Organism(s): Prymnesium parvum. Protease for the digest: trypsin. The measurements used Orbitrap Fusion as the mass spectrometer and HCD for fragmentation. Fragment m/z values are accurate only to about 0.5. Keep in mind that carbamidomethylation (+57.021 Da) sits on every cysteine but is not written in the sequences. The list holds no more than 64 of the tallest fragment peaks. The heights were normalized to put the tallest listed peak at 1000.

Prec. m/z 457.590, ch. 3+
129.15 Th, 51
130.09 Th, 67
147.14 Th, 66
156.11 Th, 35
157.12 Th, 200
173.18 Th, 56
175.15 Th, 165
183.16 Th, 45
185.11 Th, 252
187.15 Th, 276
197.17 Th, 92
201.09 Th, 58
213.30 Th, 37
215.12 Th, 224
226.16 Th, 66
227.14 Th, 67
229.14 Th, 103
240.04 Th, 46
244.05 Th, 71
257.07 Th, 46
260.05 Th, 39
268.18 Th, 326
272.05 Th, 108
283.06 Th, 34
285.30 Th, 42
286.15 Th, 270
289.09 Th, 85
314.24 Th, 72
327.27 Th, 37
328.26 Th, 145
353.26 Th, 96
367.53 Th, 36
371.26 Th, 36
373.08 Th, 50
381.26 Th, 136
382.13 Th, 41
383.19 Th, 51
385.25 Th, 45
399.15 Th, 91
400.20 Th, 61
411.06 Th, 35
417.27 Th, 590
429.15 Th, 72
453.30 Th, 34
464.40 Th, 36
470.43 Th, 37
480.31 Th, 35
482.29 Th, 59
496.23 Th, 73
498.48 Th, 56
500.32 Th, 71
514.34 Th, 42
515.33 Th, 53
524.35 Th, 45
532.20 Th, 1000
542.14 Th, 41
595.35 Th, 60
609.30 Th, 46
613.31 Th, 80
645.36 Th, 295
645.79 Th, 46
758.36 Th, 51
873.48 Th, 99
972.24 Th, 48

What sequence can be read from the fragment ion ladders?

Precursor at m/z 457.590 and 3+, hence neutral mass 1369.748 Da.

y series, reading in from the C-terminus, initial value water plus a proton (19.018):
y1 175.15: +156.13 = R
y2 289.09: +113.94 = N
y3 417.27: +128.18 = K/Q
y4 532.20: +114.93 = D
y5 645.36: +113.16 = L/I
y6 758.36: +113.00 = L/I
y7 873.48: +115.12 = D
Mass difference, last y ion to MH+: 497.28 = residues left unassigned

Series: b; read from: N-terminus; start: a proton (1.007):
b2 185.11: +184.10 = possibly A + L/I, or P + S (order not shown)
b3 286.15: +101.04 = T
b? 613.31: +327.16 = residues left unassigned

From b 286.15, y 873.48 and the neutral mass: 212.13 = possibly D + P, or L/I + V (order not shown)

Combined: <184.10>T<212.13>DLLD(K/Q)NR. These steps give only the mass of each gap. I and L are not distinguished.

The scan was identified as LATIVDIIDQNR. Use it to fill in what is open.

184.10: LA, 184.121 by calculation
212.13: IV, 212.152 by calculation
The whole peptide comes to 1369.757 Da, against 1369.748 measured.

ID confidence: 99%
Fragment ions: 157.12: a2+ or y1-H2O+; 175.15: y1+; 185.11: b2+; 268.18: b3-H2O+; 272.05: y2-NH3+; 286.15: b3+; 289.09: y2+; 381.26: b4-H2O+; 382.13: b4-H2O+ isotope; 399.15: b4+ or y3-H2O+; 417.27: y3+; 480.31: b5-H2O+; 532.20: y4+; 595.35: b6-H2O+; 613.31: b6+; 645.36: y5+; 758.36: y6+; 873.48: y7+